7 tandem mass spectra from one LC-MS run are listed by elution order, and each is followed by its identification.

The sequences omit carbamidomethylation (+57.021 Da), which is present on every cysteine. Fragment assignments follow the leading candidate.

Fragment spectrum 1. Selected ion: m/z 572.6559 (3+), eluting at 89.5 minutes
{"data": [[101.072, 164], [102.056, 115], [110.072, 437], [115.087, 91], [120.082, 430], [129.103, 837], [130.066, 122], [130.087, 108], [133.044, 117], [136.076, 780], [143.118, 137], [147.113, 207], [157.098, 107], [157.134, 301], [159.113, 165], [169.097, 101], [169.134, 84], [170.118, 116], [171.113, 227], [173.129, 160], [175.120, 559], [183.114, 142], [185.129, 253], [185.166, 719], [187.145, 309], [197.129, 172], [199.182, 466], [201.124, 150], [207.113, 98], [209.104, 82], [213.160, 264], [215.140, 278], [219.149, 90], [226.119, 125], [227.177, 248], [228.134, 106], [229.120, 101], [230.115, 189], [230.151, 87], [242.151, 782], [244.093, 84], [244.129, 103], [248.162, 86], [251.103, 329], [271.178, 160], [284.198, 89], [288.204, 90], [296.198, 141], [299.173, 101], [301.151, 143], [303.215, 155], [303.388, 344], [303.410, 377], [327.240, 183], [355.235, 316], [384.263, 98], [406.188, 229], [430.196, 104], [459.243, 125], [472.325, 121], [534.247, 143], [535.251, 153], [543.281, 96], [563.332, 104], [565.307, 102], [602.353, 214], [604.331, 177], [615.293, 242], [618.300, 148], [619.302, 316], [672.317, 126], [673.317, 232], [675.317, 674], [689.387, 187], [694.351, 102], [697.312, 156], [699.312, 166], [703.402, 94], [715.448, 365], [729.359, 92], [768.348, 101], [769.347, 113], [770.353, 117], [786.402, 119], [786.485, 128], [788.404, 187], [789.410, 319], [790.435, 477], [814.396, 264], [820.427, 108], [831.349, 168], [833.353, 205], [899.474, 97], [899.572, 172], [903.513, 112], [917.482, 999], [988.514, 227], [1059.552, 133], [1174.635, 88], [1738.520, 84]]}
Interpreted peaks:
y1 +K 147.113
y5 602.353
y6 +S 689.387
y7 +M 820.427
y8 +P 917.482
y8^2 459.243
y9 +A 988.514
y10 +A 1059.552
b2 +VL 213.160
y1-18 129.103
y1-17 130.087
y8-18 899.474
b3-18 296.198
a2 185.166
immonium E 102.056
Candidate peptides:
1) VLTLASAAAPMSPETKK via the M+1 peak, probability 95%
Modified residues: none; Calculated monoisotopic mass: 1713.9335 Da; Source protein: Very long-chain-fatty-acid--CoA ligase bubblegum (bgm, Q9V3S9); Protein positions: 390-406

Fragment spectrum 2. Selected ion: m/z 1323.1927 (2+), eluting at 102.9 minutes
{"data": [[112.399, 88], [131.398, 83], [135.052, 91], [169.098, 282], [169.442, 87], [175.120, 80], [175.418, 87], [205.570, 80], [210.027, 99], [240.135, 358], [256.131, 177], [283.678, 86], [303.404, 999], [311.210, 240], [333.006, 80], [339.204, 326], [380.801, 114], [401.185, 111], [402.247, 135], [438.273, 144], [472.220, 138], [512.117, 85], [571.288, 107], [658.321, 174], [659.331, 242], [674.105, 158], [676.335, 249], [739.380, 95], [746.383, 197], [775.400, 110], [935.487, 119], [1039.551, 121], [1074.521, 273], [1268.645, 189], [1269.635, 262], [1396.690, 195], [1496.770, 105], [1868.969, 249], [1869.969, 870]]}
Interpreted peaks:
y1 +R 175.120
y3 +VQ 402.247
y7 746.383
y13 1268.645
y14 +Q 1396.690
y18 1868.969
b7 676.335
b8 +V 775.400
y5-17 571.288
y15-18^2 739.380
b2-18 169.098
b3-18 256.131
b7-18 658.321
PAA internal 240.135
PAAV internal 339.204
y18 13C 1869.969
Candidate peptides:
1) VSSYPAAVPIYVQGGGHTISAADVQR via the M+2 peak, probability 90%
Modified residues: none; Calculated monoisotopic mass: 2642.3453 Da; Source protein: D.melanogaster coding region cloned by GAL4 enhancer trap line (Chchd3, Q24269); Protein positions: 80-105

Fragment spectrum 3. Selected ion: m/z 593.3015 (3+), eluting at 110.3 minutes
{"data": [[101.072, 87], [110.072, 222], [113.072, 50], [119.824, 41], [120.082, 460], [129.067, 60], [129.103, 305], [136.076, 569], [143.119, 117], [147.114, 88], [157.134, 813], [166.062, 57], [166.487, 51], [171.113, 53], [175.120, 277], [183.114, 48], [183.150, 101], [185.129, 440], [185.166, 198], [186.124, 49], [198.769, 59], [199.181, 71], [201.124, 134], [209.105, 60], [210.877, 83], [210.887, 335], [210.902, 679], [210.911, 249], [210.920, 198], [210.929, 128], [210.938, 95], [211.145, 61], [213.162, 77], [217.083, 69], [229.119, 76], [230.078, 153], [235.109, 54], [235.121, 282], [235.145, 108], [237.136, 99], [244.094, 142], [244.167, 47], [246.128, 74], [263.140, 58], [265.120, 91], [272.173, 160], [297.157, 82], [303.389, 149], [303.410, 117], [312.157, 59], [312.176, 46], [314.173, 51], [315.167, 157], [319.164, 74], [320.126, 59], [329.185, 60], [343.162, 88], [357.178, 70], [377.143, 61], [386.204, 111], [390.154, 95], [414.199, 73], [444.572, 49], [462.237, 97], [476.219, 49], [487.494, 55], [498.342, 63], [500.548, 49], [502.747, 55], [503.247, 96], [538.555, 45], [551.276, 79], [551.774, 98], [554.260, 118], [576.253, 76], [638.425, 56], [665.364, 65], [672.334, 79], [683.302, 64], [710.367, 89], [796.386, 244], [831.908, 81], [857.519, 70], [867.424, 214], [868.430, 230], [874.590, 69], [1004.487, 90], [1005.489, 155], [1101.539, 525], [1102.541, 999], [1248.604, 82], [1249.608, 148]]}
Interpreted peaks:
y1 +R 175.120
y4 +YSE 554.260
y5 +E 683.302
y6 +L 796.386
y7 +A 867.424
y8 +H 1004.487
y8^2 502.747
y9 +P 1101.539
y9^2 551.276
y10 +F 1248.604
b2 +LA 185.129
b4 +GD 357.178
b5 +G 414.199
a2 157.134
a4 329.185
a5 386.204
GDG internal 230.078
AGD internal 244.094
ALE internal 314.173
GDGL internal 343.162
immonium H 110.072
immonium F 120.082
immonium Y 136.076
y8^2 13C 503.247
y9^2 13C 551.774
y7 13C 868.430
y8 13C 1005.489
y9 13C 1102.541
y10 13C 1249.608
Candidate peptides:
1) LAGDGLFPHALEYSER via the M+3 peak, probability 99%
Modified residues: none; Calculated monoisotopic mass: 1773.8686 Da; Source protein: 5-aminolevulinate synthase (Alas, Q8T4G6); Protein positions: 121-136

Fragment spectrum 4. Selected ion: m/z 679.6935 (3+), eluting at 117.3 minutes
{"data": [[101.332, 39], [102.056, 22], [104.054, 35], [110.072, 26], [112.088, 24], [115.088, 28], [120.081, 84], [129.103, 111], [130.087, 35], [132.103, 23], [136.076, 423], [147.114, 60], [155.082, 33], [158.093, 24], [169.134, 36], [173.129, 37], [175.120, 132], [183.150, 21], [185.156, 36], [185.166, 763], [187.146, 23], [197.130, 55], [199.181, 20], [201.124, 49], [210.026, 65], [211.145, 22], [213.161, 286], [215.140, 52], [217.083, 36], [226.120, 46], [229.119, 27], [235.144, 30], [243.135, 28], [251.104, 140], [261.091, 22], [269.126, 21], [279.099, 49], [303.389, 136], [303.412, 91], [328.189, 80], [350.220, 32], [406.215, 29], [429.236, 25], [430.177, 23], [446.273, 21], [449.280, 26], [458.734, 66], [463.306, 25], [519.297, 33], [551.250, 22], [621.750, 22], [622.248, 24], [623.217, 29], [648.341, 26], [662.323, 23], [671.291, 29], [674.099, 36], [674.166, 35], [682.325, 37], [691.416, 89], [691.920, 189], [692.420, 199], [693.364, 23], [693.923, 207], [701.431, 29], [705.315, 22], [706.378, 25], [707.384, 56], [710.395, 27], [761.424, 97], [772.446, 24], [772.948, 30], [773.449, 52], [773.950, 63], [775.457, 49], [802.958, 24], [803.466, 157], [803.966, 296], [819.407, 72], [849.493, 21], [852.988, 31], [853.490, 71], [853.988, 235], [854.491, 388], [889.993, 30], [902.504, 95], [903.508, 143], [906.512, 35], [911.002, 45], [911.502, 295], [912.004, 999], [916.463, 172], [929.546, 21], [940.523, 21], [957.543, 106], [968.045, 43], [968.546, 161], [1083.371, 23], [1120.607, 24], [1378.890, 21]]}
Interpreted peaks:
y1 +K 147.114
y3 +CV 406.215
y4 +L 519.297
y7 +GNE 819.407
y8 +P 916.463
y8^2 458.734
b5 648.341
b6 +L 761.424
b8 +PV 957.543
b9 +Y 1120.607
y1-18 129.103
y1-17 130.087
b8-17 940.523
a8 929.546
immonium E 102.056
immonium Y 136.076
Candidate peptides:
1) KYELNLPVYPGNELCVK via the M+1 peak, probability 90%
Modified residues: only the fixed ones; Calculated monoisotopic mass: 2035.0448 Da; Source protein: NAD(P)H-hydrate epimerase (Naxe, Q9W2Y3); Protein positions: 213-229

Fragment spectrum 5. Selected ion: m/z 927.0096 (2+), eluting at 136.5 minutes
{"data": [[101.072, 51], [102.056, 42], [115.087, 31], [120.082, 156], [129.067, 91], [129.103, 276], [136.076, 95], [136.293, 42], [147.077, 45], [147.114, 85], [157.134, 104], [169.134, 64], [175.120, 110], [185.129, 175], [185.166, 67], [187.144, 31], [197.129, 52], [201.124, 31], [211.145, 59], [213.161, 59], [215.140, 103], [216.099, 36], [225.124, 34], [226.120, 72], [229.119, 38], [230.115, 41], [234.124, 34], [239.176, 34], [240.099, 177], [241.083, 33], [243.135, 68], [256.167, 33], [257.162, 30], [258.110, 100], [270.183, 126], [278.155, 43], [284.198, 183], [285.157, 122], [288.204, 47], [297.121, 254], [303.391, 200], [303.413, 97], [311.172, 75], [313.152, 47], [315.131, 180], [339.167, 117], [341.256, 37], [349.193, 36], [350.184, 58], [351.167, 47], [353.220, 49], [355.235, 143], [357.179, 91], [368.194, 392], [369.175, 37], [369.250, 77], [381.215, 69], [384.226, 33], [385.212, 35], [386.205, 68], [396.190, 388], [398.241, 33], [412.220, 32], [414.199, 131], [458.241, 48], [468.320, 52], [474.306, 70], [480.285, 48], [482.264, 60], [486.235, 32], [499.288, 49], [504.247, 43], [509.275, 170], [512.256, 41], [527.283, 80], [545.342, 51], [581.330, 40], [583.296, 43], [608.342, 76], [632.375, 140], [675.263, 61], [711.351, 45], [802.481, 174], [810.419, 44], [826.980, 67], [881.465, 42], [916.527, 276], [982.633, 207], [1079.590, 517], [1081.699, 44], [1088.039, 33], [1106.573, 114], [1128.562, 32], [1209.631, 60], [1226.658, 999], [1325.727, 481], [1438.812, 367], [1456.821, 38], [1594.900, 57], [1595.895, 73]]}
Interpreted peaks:
y1 +R 175.120
y2 +L 288.204
y4 +SV 474.306
y5 +A 545.342
y6 +S 632.375
y8 +GL 802.481
y9 +N 916.527
y10 +Y 1079.590
y11 +F 1226.658
y12 +V 1325.727
y13 +L 1438.812
y15 +GV 1594.900
b2 +EQ 258.110
b3 +G 315.131
b4 +V 414.199
b5 +L 527.283
y11-17 1209.631
b2-18 240.099
b2-17 241.083
b3-18 297.121
b4-18 396.190
b5-18 509.275
b6-18 608.342
a1 102.056
a2 230.115
a4 386.205
a5 499.288
VL-28 internal 185.166
LS internal 201.124
VL internal 213.161
GVL internal 270.183
QGV internal 285.157
GVLV internal 369.250
QGVL internal 398.241
immonium Q 101.072
immonium F 120.082
immonium Y 136.076
y15 13C 1595.895
Candidate peptides:
1) EQGVLVFYNGLSASVLR via the M+1 peak, probability 99%
Modified residues: none; Calculated monoisotopic mass: 1850.9890 Da; Source protein: BcDNA.GH02431 (Dic1, Q9Y166); Protein positions: 53-69

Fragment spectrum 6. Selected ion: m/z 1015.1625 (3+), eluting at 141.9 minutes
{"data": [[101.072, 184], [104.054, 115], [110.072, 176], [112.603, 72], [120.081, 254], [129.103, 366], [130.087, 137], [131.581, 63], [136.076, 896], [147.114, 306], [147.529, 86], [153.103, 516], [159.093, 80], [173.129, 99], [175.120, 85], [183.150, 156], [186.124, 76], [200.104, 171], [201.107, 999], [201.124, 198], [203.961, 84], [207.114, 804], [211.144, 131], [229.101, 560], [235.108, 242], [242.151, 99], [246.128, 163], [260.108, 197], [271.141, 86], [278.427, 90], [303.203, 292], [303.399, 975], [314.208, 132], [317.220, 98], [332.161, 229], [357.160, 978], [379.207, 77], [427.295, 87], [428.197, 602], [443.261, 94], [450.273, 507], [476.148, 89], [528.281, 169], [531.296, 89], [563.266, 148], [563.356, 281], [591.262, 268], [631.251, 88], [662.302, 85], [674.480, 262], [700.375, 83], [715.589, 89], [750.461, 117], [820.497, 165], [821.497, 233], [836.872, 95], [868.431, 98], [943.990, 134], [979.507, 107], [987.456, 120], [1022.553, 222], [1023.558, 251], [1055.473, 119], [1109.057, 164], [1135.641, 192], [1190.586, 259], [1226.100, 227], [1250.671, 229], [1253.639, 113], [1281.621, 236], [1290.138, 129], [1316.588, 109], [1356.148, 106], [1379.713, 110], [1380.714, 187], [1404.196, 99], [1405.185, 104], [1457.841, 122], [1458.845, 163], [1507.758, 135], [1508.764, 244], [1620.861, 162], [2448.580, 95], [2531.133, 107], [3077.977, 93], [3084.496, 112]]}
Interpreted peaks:
y1 +K 147.114
y3 +GV 303.203
y4 +F 450.273
y5 +I 563.356
y8 +ASV 820.497
y10 +SD 1022.553
y11 +I 1135.641
y12 +D 1250.671
y13 +E 1379.713
y14 +Q(deam) 1508.764
y18^2 943.990
y19^2 +A 979.507
y21^2 +MQ 1109.057
y22^2 +Y 1190.586
y23^2 +A 1226.100
y24^2 +Q 1290.138
y26^2 +PM 1404.196
b2 +AY 235.108
b3 +P 332.161
b5 +MQ 591.262
b6 +A 662.302
y1-18 129.103
y1-17 130.087
y24-17^2 1281.621
a2 207.114
a5 563.266
AGA internal 200.104
PMQ internal 357.160
PMQA internal 428.197
immonium Q 101.072
immonium M 104.054
immonium H 110.072
immonium F 120.081
immonium Y 136.076
y8 13C 821.497
y10 13C 1023.558
y13 13C 1380.714
Candidate peptides:
1) AYPMQAYMQAGAHIQ(deam)EDISDASVIFGVK via the M+2 peak, probability 85%
2) AYPMQAYMQ(deam)AGAHIQEDISDASVIFGVK via the M+2 peak, probability 5%
Modified residues: deamidation on Q15; Calculated monoisotopic mass: 3040.4310 Da

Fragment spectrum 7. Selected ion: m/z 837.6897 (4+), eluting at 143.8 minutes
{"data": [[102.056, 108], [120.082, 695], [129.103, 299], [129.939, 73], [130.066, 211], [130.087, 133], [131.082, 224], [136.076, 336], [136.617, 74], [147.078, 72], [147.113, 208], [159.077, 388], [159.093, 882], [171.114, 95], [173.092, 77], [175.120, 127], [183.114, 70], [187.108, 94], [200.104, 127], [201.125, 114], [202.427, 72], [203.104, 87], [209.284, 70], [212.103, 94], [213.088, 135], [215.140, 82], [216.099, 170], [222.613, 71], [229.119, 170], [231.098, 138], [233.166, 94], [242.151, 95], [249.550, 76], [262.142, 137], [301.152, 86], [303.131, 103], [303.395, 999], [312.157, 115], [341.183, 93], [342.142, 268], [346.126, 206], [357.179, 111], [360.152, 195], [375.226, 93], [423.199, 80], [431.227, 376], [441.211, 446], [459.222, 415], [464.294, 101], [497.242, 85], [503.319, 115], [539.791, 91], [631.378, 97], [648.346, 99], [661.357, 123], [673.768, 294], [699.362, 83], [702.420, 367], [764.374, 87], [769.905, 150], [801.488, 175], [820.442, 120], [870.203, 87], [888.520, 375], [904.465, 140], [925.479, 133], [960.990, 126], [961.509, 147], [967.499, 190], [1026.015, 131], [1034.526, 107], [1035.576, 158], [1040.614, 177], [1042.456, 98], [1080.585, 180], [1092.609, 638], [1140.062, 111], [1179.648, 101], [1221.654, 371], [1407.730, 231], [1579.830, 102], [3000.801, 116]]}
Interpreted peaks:
y1 +K 147.113
y2 +D 262.142
y3 +L 375.226
y4 +K 503.319
y5 +Q 631.378
y6 +A 702.420
y7 +V 801.488
y8 +S 888.520
y9 +F 1035.576
y10 +G 1092.609
y11 +E 1221.654
y12 +W 1407.730
y14 +TA 1579.830
y16^2 +VE 904.465
b2 +TG 159.077
b3 +G 216.099
b4 +S 303.131
b5 +G 360.152
b6 +V 459.222
b11^2 497.242
b16^2 769.905
y1-18 129.103
y1-17 130.087
b5-18 342.142
b6-18 441.211
b19-18^2 925.479
a2 131.082
a6 431.227
GI internal 171.114
TA internal 173.092
SV internal 187.108
AQ internal 200.104
VE-28 internal 201.125
ET-28 internal 203.104
PD internal 213.088
IT internal 215.140
VE internal 229.119
ET internal 231.098
GSGV internal 301.152
VPD internal 312.157
PDK internal 341.183
PDKHGI internal 648.346
immonium E 102.056
immonium F 120.082
immonium W 159.093
Candidate peptides:
1) TGGSGVPDKHGITAFIVETAWEGFSVAQKLDK via the M+2 peak, probability 99%
Modified residues: none; Calculated monoisotopic mass: 3344.7041 Da; Source protein: Isovaleryl-CoA dehydrogenase, mitochondrial (Ivd, Q9VSL9); Protein positions: 208-239

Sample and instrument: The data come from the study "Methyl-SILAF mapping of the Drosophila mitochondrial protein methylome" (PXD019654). The sample analysed here came from Drosophila melanogaster. The protease here was trypsin. The fragments were produced by HCD.